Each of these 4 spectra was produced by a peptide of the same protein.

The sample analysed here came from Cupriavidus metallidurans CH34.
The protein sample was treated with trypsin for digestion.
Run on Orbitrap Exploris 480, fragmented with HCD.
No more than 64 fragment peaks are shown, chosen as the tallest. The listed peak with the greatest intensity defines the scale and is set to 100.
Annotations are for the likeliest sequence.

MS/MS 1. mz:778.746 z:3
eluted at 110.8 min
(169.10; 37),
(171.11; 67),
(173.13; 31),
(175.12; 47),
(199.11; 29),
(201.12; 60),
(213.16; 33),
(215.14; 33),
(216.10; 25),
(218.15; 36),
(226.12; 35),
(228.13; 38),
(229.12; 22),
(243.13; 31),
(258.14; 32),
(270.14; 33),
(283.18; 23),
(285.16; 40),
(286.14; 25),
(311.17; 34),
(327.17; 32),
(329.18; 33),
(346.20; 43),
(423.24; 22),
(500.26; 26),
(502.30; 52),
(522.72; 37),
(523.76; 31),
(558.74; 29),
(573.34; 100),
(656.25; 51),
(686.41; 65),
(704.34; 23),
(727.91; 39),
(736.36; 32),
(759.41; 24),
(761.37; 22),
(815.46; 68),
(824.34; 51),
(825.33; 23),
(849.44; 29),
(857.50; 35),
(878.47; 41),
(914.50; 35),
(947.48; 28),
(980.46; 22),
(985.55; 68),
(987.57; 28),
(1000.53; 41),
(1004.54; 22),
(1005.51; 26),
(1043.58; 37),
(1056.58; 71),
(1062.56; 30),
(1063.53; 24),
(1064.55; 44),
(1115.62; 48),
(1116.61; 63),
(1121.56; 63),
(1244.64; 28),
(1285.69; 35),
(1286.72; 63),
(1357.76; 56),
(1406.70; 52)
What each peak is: 201.12 (y2-NH3); 216.10 (b3); 218.15 (y2); 228.13 (int(GVA)); 258.14 (int(GSI)); 285.16 (int(GVQ)); 286.14 (int(VAD)); 311.17 (b4-H2O); 329.18 (b4); 346.20 (y3); 502.30 (y5); 523.76 (b11-H2O²⁺); 573.34 (y6); 686.41 (y7); 815.46 (y8); 878.47 (b9); 1043.58 (y10); 1064.55 (b11); 1121.56 (b12); 1406.70 (b15)
Best match: AGSIVEAHLADGVADIEIAGVQAK (99%)

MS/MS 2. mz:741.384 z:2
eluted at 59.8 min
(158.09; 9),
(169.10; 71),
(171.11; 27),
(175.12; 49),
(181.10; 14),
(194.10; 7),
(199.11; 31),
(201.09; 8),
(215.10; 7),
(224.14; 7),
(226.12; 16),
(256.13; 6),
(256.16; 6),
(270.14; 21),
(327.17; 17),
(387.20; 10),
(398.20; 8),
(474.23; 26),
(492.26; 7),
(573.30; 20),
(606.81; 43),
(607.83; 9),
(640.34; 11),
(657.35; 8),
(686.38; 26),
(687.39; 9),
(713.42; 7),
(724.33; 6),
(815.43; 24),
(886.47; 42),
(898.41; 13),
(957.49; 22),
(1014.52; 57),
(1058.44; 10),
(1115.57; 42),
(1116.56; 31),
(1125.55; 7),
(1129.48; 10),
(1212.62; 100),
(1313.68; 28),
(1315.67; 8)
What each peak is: 158.09 (y1-NH3); 169.10 (b2); 171.11 (int(PT-CO)); 175.12 (y1); 181.10 (int(PT-H2O)); 199.11 (int(PT)); 201.09 (int(AE)); 256.13 (int(PTG)); 270.14 (b3); 327.17 (int(PTGA)); 387.20 (y3); 398.20 (int(PTGAA)); 474.23 (y4); 573.30 (y5); 606.81 (y12²⁺); 657.35 (y13²⁺); 686.38 (y6); 815.43 (y7); 886.47 (y8); 957.49 (y9); 1014.52 (y10); 1115.57 (y11); 1212.62 (y12); 1313.68 (y13)
Best match: APTPTGAAELVSPDR (99%)

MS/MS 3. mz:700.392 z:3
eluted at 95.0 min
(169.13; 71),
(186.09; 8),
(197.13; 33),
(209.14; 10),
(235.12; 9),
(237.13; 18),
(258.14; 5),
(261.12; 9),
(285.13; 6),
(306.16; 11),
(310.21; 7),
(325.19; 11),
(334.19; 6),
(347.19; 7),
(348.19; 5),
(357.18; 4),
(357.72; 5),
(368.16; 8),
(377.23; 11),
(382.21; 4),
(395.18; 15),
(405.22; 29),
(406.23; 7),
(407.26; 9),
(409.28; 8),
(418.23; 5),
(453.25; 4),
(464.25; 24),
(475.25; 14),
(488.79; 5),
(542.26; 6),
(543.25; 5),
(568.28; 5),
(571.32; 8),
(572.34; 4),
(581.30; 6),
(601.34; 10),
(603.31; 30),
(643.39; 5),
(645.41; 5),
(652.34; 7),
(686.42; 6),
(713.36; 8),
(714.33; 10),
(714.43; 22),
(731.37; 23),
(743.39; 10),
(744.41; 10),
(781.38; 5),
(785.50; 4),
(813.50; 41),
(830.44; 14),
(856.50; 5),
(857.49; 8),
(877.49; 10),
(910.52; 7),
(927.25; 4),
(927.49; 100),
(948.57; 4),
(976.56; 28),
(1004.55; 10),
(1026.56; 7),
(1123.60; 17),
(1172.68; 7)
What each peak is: 169.13 (int(VP-CO)); 186.09 (int(QG)); 197.13 (int(VP)); 209.14 (int(HV-CO)); 235.12 (int(PH)); 237.13 (int(HV)); 258.14 (y2-H2O); 261.12 (int(YP)); 306.16 (b3); 310.21 (int(PVI)); 325.19 (int(PVQ)); 334.19 (int(PHV)); 347.19 (y3); 357.18 (y8-H2O²⁺); 357.72 (b7²⁺); 377.23 (a4); 382.21 (int(PVQG)); 405.22 (b4); 407.26 (b8²⁺); 409.28 (int(VPVI)); 418.23 (y4); 453.25 (int(PVQGA)); 464.25 (y10²⁺); 475.25 (y5); 488.79 (b9²⁺); 601.34 (b6); 603.31 (y7); 713.36 (y8-H2O); 714.43 (b7); 731.37 (y8); 785.50 (a8); 813.50 (b8); 830.44 (y9); 927.49 (y10); 948.57 (a9); 976.56 (b9); 1026.56 (y11); 1123.60 (y12); 1172.68 (b11)
Best match: APHVPVIVYPVPVQGAGAAEK (99%)

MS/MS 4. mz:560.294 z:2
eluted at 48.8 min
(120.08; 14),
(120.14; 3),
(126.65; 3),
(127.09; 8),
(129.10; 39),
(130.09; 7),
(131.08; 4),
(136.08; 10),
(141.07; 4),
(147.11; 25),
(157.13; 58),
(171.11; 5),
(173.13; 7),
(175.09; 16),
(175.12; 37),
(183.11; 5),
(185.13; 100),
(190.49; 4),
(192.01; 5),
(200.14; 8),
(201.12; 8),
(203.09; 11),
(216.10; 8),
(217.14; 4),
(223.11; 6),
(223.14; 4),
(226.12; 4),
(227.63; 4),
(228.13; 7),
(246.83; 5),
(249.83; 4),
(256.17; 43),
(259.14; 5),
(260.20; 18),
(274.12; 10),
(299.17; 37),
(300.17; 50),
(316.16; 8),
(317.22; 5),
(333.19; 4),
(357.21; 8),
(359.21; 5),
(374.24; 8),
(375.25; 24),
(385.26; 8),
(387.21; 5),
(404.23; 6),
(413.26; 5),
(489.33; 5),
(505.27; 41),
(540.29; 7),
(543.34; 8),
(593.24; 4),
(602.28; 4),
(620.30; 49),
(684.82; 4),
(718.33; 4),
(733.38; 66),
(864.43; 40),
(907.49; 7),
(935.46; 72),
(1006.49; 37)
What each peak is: 157.13 (a2); 175.09 (int(AM-CO)); 175.12 (y1); 185.13 (b2); 203.09 (int(AM)); 256.17 (b3); 274.12 (int(AAM)); 316.16 (y3-NH3); 333.19 (y3); 359.21 (a4); 387.21 (b4); 404.23 (y4); 505.27 (y5); 620.30 (y6); 733.38 (y7); 864.43 (y8); 935.46 (y9); 1006.49 (y10)
Best match: IAAMLDTASAR (99%)

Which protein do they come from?
Exodeoxyribonuclease 7 large subunit (xseA, Q1LR02).

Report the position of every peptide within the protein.
APHVPVIVYPVPVQGAGAAEK (197-217), IAAMLDTASAR (218-228), APTPTGAAELVSPDR (286-300), AGSIVEAHLADGVADIEIAGVQAK (454-477).

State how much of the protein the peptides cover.
71 of the 481 residues, or 15%.